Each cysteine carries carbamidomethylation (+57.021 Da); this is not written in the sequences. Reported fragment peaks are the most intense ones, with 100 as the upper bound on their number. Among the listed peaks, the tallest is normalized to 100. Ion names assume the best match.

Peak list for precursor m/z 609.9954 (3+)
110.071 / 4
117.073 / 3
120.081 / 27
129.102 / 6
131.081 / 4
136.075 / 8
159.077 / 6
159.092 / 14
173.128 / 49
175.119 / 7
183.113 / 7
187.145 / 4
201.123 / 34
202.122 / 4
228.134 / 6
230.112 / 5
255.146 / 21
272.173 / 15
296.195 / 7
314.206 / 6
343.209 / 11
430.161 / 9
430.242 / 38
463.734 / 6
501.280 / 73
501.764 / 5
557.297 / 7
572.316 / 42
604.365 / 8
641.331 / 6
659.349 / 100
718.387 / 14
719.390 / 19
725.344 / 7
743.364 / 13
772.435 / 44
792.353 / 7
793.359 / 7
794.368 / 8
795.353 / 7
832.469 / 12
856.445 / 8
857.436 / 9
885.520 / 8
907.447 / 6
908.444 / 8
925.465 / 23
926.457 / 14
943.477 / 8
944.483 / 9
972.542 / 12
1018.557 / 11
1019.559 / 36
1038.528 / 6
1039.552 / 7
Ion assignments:
internal SA-CO: 131.081
internal SA: 159.077
a2: 173.128
y1: 175.119
b2-H2O: 183.113
b2: 201.123
internal LN: 228.134
internal SAA: 230.112
y2-NH3: 255.146
y2: 272.173
b3-H2O: 296.195
b3: 314.206
y3: 343.209
internal NEAD: 430.161
y4: 430.242
y5: 501.280
b5: 557.297
y6: 572.316
y7-H2O: 641.331
y7: 659.349
b7-H2O: 725.344
b7: 743.364
y8: 772.435
b8: 856.445
y9: 885.520
b9-H2O: 925.465
b9-NH3: 926.457
b9: 943.477
b9 iso1: 944.483
y10: 972.542
Peptide call: SLLNEADISILSAASAPR
Conf.: 0.90
Mods: none | Formula: C78H134N22O28 | Calculated monoisotopic mass: 1826.9738 Da | Cleavages seen: 14 of 17 | From protein: RED family protein (TGME49_249360, A0A125YLV9) | Protein's organism: Toxoplasma gondii | Observed mass: 1826.964 Da

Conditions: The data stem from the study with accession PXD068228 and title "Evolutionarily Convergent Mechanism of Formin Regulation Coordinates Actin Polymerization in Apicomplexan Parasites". The analysed material came from Toxoplasma gondii ME49. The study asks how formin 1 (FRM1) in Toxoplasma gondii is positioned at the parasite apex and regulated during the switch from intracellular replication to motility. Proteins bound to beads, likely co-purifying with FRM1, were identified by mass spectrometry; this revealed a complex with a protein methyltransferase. Sample conditions: strain: ME49; extract: in-gel tryptic digest. Proteins were subjected to digestion with trypsin. The instrument was Orbitrap Eclipse.